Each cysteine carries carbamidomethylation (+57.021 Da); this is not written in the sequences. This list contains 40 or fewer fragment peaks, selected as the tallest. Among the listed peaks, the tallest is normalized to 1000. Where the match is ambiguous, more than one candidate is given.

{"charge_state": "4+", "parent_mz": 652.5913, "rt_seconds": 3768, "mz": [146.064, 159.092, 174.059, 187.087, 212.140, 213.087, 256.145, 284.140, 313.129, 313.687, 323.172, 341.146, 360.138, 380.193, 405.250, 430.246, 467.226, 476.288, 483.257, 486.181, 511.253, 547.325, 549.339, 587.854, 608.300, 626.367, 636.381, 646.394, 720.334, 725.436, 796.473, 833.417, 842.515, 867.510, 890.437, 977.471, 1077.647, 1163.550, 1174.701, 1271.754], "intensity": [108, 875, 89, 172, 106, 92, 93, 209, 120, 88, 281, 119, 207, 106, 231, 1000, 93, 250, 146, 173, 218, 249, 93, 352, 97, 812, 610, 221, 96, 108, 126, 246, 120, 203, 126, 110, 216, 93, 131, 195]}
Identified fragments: [(430.246, "y3 +PWK"), (626.367, "y5 +PV"), (313.687, "y5++"), (725.436, "y6 +V"), (796.473, "y7 +A"), (867.510, "y8 +A"), (1077.647, "y10 +PL"), (1174.701, "y11 +P"), (587.854, "y11++"), (1271.754, "y12 +P"), (636.381, "y12++"), (174.059, "b1 +[Acetyl]-M"), (360.138, "b2 +W"), (486.181, "b4-H2O"), (146.064, "a1"), (213.087, "internal PD"), (256.145, "internal PW-CO"), (284.140, "internal PW"), (323.172, "internal PPQ"), (341.146, "internal QPD"), (380.193, "internal GPPQ"), (405.250, "internal LPPP"), (476.288, "internal PPPLA"), (511.253, "internal PDQGL"), (547.325, "internal PPPLAA"), (549.339, "internal PPLAAV"), (159.092, "immonium W")]
Candidate: [Acetyl]-MWSGPPQPDQGLPPPLAAVPVPWK, 0.90
Monoisotopic mass: 2606.3356 Da; Mass error: +0.2 ppm; Share of listed intensity explained: 81%; Protein match: Guanine nucleotide exchange factor for Rab-3A (RAB3IL1, Q8TBN0); Taxon: Homo sapiens; Order not fixed by the main ion series: S3-L12, P15-L16, P20-V21, P22-K24

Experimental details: The sample originates from Homo sapiens. The sample was digested using trypsin. Fragmentation by HCD.